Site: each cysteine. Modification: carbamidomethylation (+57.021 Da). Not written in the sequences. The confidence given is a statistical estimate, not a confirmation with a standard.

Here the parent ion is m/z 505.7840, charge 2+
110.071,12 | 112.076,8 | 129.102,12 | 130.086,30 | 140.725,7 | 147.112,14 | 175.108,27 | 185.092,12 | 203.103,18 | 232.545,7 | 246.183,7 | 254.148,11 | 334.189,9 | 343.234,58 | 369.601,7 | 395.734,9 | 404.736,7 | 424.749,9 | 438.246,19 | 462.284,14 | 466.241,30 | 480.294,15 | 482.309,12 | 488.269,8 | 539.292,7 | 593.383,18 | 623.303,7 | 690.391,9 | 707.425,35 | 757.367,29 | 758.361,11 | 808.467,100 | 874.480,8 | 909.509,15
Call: TTTNLHPVK (99%)
Theoretical neutral mass: 1009.5556 Da | Error: -2.2 ppm | Share of listed intensity explained: 75% | Cleavages seen: 8 of 8 | Protein's organism: Rattus norvegicus | Precursor neutral mass: 1009.553 Da | Termini: one end was not made by the enzyme
Peak annotations:
110.071,12 <imm. H> | 112.076,8 <n/a> | 129.102,12 <y1-H2O> | 130.086,30 <y1-NH3> | 140.725,7 <n/a> | 147.112,14 <y1> | 175.108,27 <a2> | 185.092,12 <b2-H2O> | 203.103,18 <b2> | 232.545,7 <n/a> | 246.183,7 <y2> | 254.148,11 <n/a> | 334.189,9 <int HPV> | 343.234,58 <y3> | 369.601,7 <n/a> | 395.734,9 <y7-H2O++> | 404.736,7 <y7++> | 424.749,9 <n/a> | 438.246,19 <n/a> | 462.284,14 <y4-H2O> | 466.241,30 <int TNLH> | 480.294,15 <y4> | 482.309,12 <n/a> | 488.269,8 <n/a> | 539.292,7 <n/a> | 593.383,18 <y5> | 623.303,7 <n/a> | 690.391,9 <y6-NH3> | 707.425,35 <y6> | 757.367,29 <n/a> | 758.361,11 <n/a> | 808.467,100 <y7> | 874.480,8 <n/a> | 909.509,15 <y8>

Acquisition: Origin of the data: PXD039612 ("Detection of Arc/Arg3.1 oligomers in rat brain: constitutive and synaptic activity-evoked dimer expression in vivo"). Sample species: Rattus norvegicus. Proteins were cut into peptides with trypsin. How were the spectra acquired? On Orbitrap Exploris 480, using HCD.